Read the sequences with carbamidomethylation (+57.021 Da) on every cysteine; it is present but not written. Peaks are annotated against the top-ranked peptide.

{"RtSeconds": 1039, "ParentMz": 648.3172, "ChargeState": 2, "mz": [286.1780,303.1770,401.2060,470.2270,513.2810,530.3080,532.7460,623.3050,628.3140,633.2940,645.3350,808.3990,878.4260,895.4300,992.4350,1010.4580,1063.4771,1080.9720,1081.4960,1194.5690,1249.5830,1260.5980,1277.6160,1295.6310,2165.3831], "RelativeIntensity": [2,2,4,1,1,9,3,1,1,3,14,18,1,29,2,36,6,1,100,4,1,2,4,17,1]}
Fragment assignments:
mz,ion
303.18,y(2)+ +QR
530.31,y(4)+ +NL
645.34,y(5)+ +D
808.40,y(6)+ +Y
895.43,y(7)+ +S
1010.46,y(8)+ +D
1081.50,y(9)+ +A
1194.57,y(10)+ +I
286.18,b(3)+ +TIA
401.21,b(4)+ +D
513.28,y(4)-NH3+
628.31,y(5)-NH3+
1063.48,y(9)-H2O+
470.23,b(5)-H2O+
633.29,b(6)-H2O+
1295.63,prec+
Proposed peptide: TIADSYDNLQR (very strong)
Theoretical neutral mass: 1294.6153 Da
Intensity explained: 93%
Cleavages seen: 8 of 10
Neutral mass: 1294.620 Da
Order not fixed by the main ion series: N8-L9, Q10-R11

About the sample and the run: The sample originates from Phytophthora nicotianae. The sample: material: zoospore flagella membrane fraction; time: zoospore stage; medium: V8 liquid medium, then 2% water agar for 7 days, zoospores released in water; extract: membrane-enriched (Mem-PER), SDS-PAGE gel band in-gel tryptic digest. Peptides were generated by digestion with trypsin. The mass spectrometer was timsTOF Pro.